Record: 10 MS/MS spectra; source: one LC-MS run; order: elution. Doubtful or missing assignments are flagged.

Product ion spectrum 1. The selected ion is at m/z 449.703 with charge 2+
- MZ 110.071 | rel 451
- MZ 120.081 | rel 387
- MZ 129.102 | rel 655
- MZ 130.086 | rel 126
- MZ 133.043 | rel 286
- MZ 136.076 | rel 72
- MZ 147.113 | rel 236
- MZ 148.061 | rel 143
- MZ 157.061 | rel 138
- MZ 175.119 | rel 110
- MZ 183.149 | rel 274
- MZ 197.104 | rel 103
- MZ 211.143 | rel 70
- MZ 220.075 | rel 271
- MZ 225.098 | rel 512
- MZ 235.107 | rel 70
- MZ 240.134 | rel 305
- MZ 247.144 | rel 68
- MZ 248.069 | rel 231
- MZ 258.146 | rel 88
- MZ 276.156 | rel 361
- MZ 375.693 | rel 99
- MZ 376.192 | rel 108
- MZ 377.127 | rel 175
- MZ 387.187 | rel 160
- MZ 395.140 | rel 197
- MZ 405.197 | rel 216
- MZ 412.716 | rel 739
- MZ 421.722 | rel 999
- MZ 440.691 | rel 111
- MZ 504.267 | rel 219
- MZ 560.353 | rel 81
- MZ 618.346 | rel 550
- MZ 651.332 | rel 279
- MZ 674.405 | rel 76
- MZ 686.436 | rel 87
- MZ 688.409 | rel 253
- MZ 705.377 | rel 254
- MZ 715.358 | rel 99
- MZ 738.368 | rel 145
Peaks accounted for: 148.061 y1 +E, 276.156 y2 +K, 405.197 y3 +E, 504.267 y4 +V, 651.332 y5 +F, 738.368 y6 +S, 248.069 b2 +C[Carbamidomethyl]S, 395.140 b3 +F, 258.146 y2-H2O, 387.187 y3-H2O, 377.127 b3-H2O, 133.043 a1, 220.075 a2, 120.081 Imm-F
Best candidate: C[Carbamidomethyl]SFVEKE (99%)
Mods: carbamidomethylation on C1
Calculated monoisotopic mass: 897.3902 Da
Matched intensity: 32%
Backbone bonds with an ion: 6 of 6
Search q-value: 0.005

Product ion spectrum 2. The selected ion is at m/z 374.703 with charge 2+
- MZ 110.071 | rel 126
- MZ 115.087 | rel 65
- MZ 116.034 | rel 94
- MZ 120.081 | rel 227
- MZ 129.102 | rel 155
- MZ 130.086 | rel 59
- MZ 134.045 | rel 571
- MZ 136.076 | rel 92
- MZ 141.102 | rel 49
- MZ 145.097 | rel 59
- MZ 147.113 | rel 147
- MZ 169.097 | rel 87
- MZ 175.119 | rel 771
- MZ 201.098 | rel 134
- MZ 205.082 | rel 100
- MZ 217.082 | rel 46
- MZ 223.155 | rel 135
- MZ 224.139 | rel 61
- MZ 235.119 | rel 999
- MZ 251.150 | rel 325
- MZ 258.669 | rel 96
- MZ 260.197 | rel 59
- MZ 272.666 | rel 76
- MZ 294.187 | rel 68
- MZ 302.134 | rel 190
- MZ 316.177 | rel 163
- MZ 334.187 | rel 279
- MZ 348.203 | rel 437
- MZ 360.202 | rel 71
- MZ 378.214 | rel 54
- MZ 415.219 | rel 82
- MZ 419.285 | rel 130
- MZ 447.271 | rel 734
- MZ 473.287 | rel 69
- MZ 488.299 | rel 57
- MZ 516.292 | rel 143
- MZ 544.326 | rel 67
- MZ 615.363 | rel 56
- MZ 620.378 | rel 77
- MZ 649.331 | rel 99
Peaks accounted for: 134.045 y1 +D, 205.082 y2 +A, 302.134 y3 +P, 415.219 y4 +L, 649.331 y6 +PH, 334.187 b3 +VPH, 447.271 b4 +L, 224.139 b4^2, 544.326 b5 +P, 272.666 b5^2, 615.363 b6 +A, 116.034 y1-H2O, 316.177 b3-H2O, 348.203 int. PHL, 516.292 int. PHLPA, 110.071 Imm-H
Best candidate: VPHLPAD (95%)
Mods: none
Calculated monoisotopic mass: 747.3915 Da
Matched intensity: 45%
Backbone bonds with an ion: 5 of 6
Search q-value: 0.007

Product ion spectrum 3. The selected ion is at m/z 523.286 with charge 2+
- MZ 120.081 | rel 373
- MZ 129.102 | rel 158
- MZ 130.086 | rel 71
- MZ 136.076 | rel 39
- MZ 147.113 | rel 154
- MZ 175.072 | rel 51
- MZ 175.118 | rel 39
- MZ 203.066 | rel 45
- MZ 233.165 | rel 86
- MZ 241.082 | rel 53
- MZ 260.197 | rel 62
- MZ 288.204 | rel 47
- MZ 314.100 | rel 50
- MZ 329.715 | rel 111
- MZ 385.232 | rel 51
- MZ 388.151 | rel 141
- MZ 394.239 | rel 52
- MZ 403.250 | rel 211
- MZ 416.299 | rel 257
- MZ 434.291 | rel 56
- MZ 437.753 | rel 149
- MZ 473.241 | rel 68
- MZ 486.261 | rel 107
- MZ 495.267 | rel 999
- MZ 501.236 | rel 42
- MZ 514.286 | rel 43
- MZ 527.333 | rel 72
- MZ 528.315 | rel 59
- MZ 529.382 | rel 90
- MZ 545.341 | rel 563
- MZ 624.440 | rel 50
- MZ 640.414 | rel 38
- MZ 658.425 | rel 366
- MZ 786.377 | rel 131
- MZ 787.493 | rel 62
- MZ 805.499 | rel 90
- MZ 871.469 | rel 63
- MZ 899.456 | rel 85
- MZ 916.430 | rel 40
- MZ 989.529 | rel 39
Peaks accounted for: 147.113 y1 +K, 260.197 y2 +I, 416.299 y3 +R, 545.341 y4 +E, 658.425 y5 +I, 329.715 y5^2, 805.499 y6 +F, 403.250 y6^2, 241.082 b2 +E[Dehydrated]E, 388.151 b3 +F, 501.236 b4 +I, 786.377 b6 +ER, 899.456 b7 +I, 129.102 y1-H2O, 130.086 y1-NH3, 527.333 y4-H2O, 528.315 y4-NH3, 640.414 y5-H2O, 473.241 a4, 871.469 a7, 514.286 precursor-H2O^2, 120.081 Imm-F
Best candidate: E[Dehydrated]EFIERIK (45%); EE[Dehydrated]FIERIK (45%)
Too few site-determining ions to place the modification firmly.

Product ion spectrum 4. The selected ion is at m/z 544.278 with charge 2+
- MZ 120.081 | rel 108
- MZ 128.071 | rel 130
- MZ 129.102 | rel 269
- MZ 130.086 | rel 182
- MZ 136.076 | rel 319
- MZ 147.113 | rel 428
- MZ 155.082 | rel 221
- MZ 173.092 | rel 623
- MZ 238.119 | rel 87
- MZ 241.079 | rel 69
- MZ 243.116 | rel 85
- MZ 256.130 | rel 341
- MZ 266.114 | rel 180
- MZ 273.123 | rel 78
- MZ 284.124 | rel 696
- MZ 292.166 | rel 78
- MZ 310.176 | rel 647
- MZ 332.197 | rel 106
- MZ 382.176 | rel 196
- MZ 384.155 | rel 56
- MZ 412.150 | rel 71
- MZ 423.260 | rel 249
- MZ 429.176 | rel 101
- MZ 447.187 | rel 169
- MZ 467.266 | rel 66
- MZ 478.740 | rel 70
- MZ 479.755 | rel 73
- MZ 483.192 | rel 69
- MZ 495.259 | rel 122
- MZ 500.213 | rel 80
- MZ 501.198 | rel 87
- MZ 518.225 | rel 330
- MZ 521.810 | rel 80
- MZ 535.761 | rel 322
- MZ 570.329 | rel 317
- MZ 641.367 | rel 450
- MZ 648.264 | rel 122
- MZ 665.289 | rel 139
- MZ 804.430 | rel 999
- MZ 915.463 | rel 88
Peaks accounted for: 147.113 y1 +K, 310.176 y2 +Y, 423.260 y3 +L, 570.329 y4 +F, 641.367 y5 +A, 804.430 y6 +Y, 284.124 b2 +[Delta:H(2)C(2)]-EQ, 447.187 b3 +Y, 518.225 b4 +A, 665.289 b5 +F, 129.102 y1-H2O, 130.086 y1-NH3, 292.166 y2-H2O, 915.463 y7-NH3, 266.114 b2-H2O, 429.176 b3-H2O, 500.213 b4-H2O, 501.198 b4-NH3, 648.264 b5-NH3, 128.071 a1, 256.130 a2, 535.761 precursor-NH3^2, 332.197 int. AFL, 382.176 int. YAF, 495.259 int. YAFL, 120.081 Imm-F, 136.076 Imm-Y
Best candidate: [Delta:H(2)C(2)]-EQYAFLYK (90%)
Mods: an acetaldehyde adduct on the N-terminus
Calculated monoisotopic mass: 1086.5386 Da
Matched intensity: 81%
Backbone bonds with an ion: 6 of 7
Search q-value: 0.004

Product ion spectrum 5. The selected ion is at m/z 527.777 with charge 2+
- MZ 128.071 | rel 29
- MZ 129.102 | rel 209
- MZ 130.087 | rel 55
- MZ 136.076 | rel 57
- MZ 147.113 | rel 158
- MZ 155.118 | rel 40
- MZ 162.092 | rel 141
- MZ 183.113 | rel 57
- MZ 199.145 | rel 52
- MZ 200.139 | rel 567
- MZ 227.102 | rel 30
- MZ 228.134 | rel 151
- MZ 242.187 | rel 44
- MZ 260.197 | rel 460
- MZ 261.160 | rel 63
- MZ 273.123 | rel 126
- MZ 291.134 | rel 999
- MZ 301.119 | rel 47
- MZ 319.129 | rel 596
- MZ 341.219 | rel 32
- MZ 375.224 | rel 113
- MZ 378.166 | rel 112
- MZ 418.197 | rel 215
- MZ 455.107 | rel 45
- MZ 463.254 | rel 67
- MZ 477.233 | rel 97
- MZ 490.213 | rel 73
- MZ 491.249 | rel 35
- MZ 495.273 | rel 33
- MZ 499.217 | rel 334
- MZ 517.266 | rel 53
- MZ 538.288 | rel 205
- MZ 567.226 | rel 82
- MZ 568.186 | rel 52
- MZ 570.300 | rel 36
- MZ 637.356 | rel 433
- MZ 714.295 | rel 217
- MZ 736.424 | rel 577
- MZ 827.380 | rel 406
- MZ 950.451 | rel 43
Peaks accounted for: 147.113 y1 +K, 260.197 y2 +L, 375.224 y3 +D, 538.288 y4 +Y, 637.356 y5 +V, 736.424 y6 +V, 319.129 b2 +[Delta:H(2)C(2)]-EY, 418.197 b3 +V, 517.266 b4 +V, 129.102 y1-H2O, 130.087 y1-NH3, 242.187 y2-H2O, 301.119 b2-H2O, 128.071 a1, 291.134 a2, 199.145 int. VV, 378.166 int. VYD, 477.233 int. VVYD, 491.249 int. VYDL, 136.076 Imm-Y
Best candidate: [Delta:H(2)C(2)]-EYVVYDLK (85%); something else (15%)
Mods: an acetaldehyde adduct on the N-terminus
Calculated monoisotopic mass: 1053.5383 Da
Matched intensity: 64%
Backbone bonds with an ion: 6 of 7
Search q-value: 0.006

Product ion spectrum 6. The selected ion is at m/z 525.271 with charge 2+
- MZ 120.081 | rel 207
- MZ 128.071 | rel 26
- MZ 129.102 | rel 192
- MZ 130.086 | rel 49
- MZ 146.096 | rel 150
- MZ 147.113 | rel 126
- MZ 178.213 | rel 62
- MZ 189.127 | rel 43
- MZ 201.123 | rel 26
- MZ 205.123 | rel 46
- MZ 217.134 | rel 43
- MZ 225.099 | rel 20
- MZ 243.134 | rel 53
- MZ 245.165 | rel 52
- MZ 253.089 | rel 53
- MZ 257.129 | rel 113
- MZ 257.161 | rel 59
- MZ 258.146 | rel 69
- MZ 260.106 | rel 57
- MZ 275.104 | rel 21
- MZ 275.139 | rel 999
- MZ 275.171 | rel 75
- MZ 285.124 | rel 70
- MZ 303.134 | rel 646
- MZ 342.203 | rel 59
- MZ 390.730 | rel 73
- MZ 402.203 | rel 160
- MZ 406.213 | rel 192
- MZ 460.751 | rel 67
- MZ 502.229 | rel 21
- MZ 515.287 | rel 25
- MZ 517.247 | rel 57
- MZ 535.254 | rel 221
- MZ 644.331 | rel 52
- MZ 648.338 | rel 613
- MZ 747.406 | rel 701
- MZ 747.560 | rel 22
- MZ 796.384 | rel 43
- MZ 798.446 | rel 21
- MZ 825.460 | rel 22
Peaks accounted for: 147.113 y1 +K, 275.171 y2 +Q, 406.213 y3 +M, 535.254 y4 +E, 648.338 y5 +L, 747.406 y6 +V, 303.134 b2 +[Delta:H(2)C(2)]-EF, 402.203 b3 +V, 515.287 b4 +L, 644.331 b5 +E, 129.102 y1-H2O, 130.086 y1-NH3, 257.161 y2-H2O, 258.146 y2-NH3, 517.247 y4-H2O, 285.124 b2-H2O, 128.071 a1, 275.139 a2, 243.134 int. LE, 260.106 int. MQ, 342.203 int. VLE, 120.081 Imm-F
Best candidate: [Delta:H(2)C(2)]-EFVLEMQK (85%); something else (15%)
Mods: an acetaldehyde adduct on the N-terminus
Calculated monoisotopic mass: 1048.5263 Da
Matched intensity: 84%
Backbone bonds with an ion: 6 of 7
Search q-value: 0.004

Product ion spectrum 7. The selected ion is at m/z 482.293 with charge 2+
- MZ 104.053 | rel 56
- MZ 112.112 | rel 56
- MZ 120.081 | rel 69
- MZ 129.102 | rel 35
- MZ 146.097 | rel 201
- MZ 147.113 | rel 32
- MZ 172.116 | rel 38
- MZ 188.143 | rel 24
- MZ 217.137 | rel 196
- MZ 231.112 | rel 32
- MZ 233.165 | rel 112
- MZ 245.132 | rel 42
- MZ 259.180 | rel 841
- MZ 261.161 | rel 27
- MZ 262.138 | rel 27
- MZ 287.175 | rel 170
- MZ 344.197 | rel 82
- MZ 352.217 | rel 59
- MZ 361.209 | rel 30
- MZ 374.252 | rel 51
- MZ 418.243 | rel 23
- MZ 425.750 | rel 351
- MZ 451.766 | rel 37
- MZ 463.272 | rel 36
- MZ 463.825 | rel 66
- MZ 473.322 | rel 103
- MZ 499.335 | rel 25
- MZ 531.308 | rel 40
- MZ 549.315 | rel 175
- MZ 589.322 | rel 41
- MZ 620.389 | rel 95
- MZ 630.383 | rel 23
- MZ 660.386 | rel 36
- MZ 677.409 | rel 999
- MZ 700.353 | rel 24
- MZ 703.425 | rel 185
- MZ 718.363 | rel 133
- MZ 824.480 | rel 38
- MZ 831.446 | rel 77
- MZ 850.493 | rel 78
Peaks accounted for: nothing assigned
Best candidate: no confident match

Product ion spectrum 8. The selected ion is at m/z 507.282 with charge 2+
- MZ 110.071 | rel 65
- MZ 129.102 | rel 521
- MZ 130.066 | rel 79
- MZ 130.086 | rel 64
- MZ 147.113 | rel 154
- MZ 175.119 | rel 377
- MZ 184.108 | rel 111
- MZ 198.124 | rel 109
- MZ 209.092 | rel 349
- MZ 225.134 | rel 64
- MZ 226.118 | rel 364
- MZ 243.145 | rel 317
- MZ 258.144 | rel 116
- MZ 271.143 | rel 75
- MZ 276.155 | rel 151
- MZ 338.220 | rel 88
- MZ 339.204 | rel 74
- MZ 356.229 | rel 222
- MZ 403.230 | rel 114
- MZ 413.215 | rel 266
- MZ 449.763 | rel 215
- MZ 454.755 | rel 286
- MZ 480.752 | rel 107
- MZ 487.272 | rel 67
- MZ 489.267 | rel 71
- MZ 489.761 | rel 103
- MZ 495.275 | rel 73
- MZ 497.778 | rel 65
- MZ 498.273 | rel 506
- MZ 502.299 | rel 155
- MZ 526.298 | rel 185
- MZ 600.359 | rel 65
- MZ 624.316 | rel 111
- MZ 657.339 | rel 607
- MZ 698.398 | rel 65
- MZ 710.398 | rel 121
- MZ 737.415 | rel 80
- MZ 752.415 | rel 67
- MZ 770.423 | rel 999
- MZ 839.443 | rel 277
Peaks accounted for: 147.113 y1 +K, 276.155 y2 +E, 413.215 y3 +H, 526.298 y4 +I, 657.339 y5 +M, 770.423 y6 +L, 449.763 y7^2 +K, 243.145 b2 +NK, 356.229 b3 +L, 487.272 b4 +M, 600.359 b5 +I, 737.415 b6 +H, 129.102 y1-H2O, 130.086 y1-NH3, 258.144 y2-H2O, 752.415 y6-H2O, 225.134 b2-H2O, 226.118 b2-NH3, 338.220 b3-H2O, 339.204 b3-NH3, 497.778 precursor-H2O^2, 498.273 precursor-NH3^2, 495.275 int. LMIH, 110.071 Imm-H
Best candidate: NKLMIHEK with an M+1 precursor (90%)
Mods: none
Calculated monoisotopic mass: 1011.5535 Da
Matched intensity: 68%
Backbone bonds with an ion: 7 of 7

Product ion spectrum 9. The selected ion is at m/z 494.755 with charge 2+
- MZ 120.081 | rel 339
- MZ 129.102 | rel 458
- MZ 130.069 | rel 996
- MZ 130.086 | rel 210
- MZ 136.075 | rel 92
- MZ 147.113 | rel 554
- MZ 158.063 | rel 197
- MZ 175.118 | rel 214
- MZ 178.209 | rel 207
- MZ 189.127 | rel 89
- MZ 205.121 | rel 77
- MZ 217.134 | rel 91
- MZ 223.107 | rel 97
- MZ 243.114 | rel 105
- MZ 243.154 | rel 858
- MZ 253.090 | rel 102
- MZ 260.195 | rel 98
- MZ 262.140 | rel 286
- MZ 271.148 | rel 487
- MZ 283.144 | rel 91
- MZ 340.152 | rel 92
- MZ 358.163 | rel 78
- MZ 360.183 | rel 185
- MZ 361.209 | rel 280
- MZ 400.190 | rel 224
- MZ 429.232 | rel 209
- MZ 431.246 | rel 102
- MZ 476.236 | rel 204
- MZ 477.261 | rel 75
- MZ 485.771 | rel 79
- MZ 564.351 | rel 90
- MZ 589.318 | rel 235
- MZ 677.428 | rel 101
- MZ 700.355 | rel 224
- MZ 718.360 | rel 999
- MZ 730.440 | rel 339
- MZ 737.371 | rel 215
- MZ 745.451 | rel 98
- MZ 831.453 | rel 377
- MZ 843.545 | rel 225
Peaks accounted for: 147.113 y1 +K, 262.140 y2 +D, 361.209 y3 +V, 476.236 y4 +D, 589.318 y5 +L, 718.360 y6 +E, 831.453 y7 +L, 158.063 b1 +[Delta:H(2)C(2)]-M, 271.148 b2 +L, 400.190 b3 +E, 129.102 y1-H2O, 130.086 y1-NH3, 700.355 y6-H2O, 130.069 a1, 243.154 a2, 340.152 int. ELD-H2O, 358.163 int. ELD
Best candidate: [Delta:H(2)C(2)]-MLELDVDK (85%); something else (15%)
Mods: an acetaldehyde adduct on the N-terminus
Calculated monoisotopic mass: 987.4947 Da
Matched intensity: 67%
Backbone bonds with an ion: 7 of 7
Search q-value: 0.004

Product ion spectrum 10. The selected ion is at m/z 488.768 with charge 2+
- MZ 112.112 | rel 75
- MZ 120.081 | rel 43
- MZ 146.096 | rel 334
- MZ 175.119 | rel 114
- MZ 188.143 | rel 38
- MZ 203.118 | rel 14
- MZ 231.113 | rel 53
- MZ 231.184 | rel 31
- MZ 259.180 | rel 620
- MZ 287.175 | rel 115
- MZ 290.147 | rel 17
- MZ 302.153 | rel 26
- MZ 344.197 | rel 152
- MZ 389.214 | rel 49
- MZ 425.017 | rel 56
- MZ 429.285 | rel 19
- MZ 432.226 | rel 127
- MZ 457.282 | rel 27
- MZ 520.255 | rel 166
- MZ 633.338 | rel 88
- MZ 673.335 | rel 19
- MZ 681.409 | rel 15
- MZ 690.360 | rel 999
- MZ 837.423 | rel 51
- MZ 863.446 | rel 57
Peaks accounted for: 175.119 y1 +R, 290.147 y2 +D, 389.214 y3 +V, 520.255 y4 +M, 633.338 y5 +L, 690.360 y6 +G, 837.423 y7 +F, 287.175 b2 +[Delta:H(2)C(2)]-IF, 344.197 b3 +G, 457.282 b4 +L, 673.335 y6-NH3, 112.112 a1, 259.180 a2, 429.285 a4, 302.153 int. GLM, 120.081 Imm-F
Best candidate: [Delta:H(2)C(2)]-IFGLMVDR (70%); something else (30%)

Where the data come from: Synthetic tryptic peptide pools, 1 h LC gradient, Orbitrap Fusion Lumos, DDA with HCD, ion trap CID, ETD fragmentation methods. Fragmentation | HCD. Sample: chemically synthesised peptides.